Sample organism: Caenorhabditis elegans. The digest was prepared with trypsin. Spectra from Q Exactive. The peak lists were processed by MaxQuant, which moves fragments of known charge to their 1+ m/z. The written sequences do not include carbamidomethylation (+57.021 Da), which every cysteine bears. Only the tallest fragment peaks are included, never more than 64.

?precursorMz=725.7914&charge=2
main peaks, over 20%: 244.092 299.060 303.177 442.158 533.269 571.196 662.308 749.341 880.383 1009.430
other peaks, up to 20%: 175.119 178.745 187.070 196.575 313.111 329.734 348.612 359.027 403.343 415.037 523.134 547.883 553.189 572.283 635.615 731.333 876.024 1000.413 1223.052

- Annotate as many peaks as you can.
  749.341 y6; 880.383 y7; 244.092 internal-GGE; 1009.430 y8; 442.158 b5; 662.308 y5; 571.196 b6; 303.177 y2; 533.269 y4; 313.111 b4; 553.189 b6-H2O; 187.070 internal-GE; 731.333 y6-H2O; 175.119 y1

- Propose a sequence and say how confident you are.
  [Gln->pyro-Glu]-QSGGEEMSETEQR
Confidence in the match: very strong, 99%
Other candidates: n/a